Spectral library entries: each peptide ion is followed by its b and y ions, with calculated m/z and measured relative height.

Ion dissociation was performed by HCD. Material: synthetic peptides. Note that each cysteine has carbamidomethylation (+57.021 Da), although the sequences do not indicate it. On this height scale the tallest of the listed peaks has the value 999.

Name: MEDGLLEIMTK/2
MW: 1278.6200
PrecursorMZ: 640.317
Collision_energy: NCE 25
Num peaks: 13
147.113 60 y1
248.160 111 y2
261.090 363 b2
376.117 110 b3
379.201 113 y3
492.285 120 y4
574.797 38 y10++
621.328 210 y5
734.412 419 y6
847.496 38 y7
904.517 233 y8
1019.544 999 y9
1148.587 294 y10

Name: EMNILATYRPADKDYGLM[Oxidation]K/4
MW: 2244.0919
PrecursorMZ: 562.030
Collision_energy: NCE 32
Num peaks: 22
147.113 236 y1
261.090 108 b2
294.148 103 y2
375.133 78 b3
407.232 36 y3
435.723 83 y7++
464.254 132 y4
525.261 284 y13+++
548.940 999 y14+++
577.282 91 y10++
586.635 752 y15+++
624.329 92 y16+++
627.317 164 y5
655.332 82 y11++
662.344 46 y17+++
672.339 75 b6
736.864 240 y12++
742.344 142 y6
787.388 660 y13++
822.906 865 y14++
879.448 546 y15++
1153.556 33 y10

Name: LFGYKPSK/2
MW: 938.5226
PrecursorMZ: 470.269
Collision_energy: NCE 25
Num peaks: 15
147.113 55 y1
234.145 11 y2
261.160 269 b2
318.181 43 b3
331.198 172 y3
340.192 98 y6++
413.727 444 y7++
459.293 59 y4
481.245 12 b4
609.340 7 b5
622.356 49 y5
679.377 999 y6
706.392 5 b6
793.424 24 b7
826.446 255 y7

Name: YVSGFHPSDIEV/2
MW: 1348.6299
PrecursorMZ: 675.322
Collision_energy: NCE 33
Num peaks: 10
118.086 462 y1
247.129 122 y2
263.139 664 b2
659.325 379 y6
691.320 684 b6
796.384 174 y7
990.432 997 b9
1087.505 999 y10
1103.516 538 b10
1232.558 422 b11

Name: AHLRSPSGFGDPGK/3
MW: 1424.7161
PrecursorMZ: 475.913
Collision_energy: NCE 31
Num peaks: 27
147.113 141 y1
204.134 181 y2
209.103 325 b2
239.648 11 b4++
301.187 999 y3
322.187 47 b3
331.690 11 b6++
375.206 37 b7++
403.717 67 b8++
473.235 29 y5
477.251 70 b9++
478.288 18 b4
505.762 63 b10++
552.775 14 y11++
563.275 336 b11++
565.320 36 b5
609.317 146 y12++
620.304 12 y6
677.325 25 y7
677.847 15 y13++
749.405 19 b7
764.357 15 y8
806.427 108 b8
948.442 6 y10
953.495 7 b9
1010.517 13 b10
1125.544 32 b11

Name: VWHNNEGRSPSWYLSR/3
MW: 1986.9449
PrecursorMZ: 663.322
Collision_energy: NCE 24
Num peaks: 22
175.119 50 y1
262.151 13 y2
286.155 173 b2
423.214 201 b3
454.735 15 y7++
497.236 37 b8++
537.257 45 b4
538.298 35 y4
540.752 45 b9++
604.812 209 y10++
632.794 18 b11++
669.333 53 y11++
724.378 17 y5
725.834 30 b12++
726.355 201 y12++
780.342 64 b6
783.376 630 y13++
807.366 17 b13++
811.410 20 y6
851.906 999 y14++
908.462 45 y7
944.945 48 y15++

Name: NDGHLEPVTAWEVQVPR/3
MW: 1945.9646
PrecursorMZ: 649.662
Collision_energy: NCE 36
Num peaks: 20
175.119 210 y1
230.077 40 b2
272.172 480 y2
371.240 295 y3
382.172 126 b7++
424.158 344 b4
482.230 54 b9++
499.299 559 y4
537.242 357 b5
598.367 944 y5
666.284 936 b6
727.410 999 y6
763.337 115 b7
862.405 199 b8
913.489 693 y7
963.453 98 b9
984.526 257 y8
1034.490 262 b10
1085.574 216 y9
1220.569 52 b11

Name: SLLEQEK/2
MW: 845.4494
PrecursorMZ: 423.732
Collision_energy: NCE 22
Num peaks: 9
147.113 75 y1
201.123 429 b2
314.207 37 b3
323.674 96 y5++
380.216 49 y6++
404.214 56 y3
533.257 232 y4
646.341 999 y5
759.425 27 y6

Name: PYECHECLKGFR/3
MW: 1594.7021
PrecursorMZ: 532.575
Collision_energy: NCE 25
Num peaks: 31
175.119 31 y1
254.156 6 y4++
261.123 180 b2
310.698 7 y5++
322.187 8 y2
344.131 22 b5++
379.209 123 y3
390.166 71 b3
390.713 58 y6++
408.653 50 b6++
455.234 95 y7++
488.668 70 b7++
507.304 105 y4
523.764 212 y8++
545.210 29 b8++
550.197 25 b4
603.779 326 y9++
609.258 50 b9++
620.388 52 y5
637.768 6 b10++
668.300 992 y10++
687.255 34 b5
711.302 12 b11++
749.832 999 y11++
780.419 74 y6
816.298 30 b6
909.461 38 y7
976.329 8 b7
1046.520 14 y8
1089.413 21 b8
1206.551 9 y9

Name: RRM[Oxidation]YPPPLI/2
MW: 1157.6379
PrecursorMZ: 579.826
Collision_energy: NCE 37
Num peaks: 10
132.102 154 y1
342.239 169 y3
360.684 144 b5++
409.211 263 b6++
439.292 999 y4
457.737 192 b7++
514.279 169 b8++
536.344 510 y5
623.308 131 b4
699.408 102 y6

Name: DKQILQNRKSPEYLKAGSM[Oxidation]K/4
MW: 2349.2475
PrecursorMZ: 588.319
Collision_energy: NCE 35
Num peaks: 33
147.113 607 y1
244.129 943 b2
294.148 161 y2
319.171 218 y6++
372.188 656 b3
375.713 82 y7++
381.180 88 y3
438.202 360 y4
457.244 215 y8++
479.932 62 b12+++
485.272 204 b4
504.273 34 y13+++
509.239 999 y5
534.286 103 b13+++
562.830 75 b9++
570.292 158 y10++
584.974 148 y15+++
598.356 135 b5
606.346 108 b10++
613.808 46 y11++
622.668 528 y16+++
637.334 622 y6
657.365 56 b17+++
660.363 735 y17+++
703.049 478 y18+++
719.394 187 b12++
750.418 157 y7
800.926 195 b13++
812.927 60 y14++
857.468 143 b14++
876.957 97 y15++
913.481 70 y8
933.499 201 y16++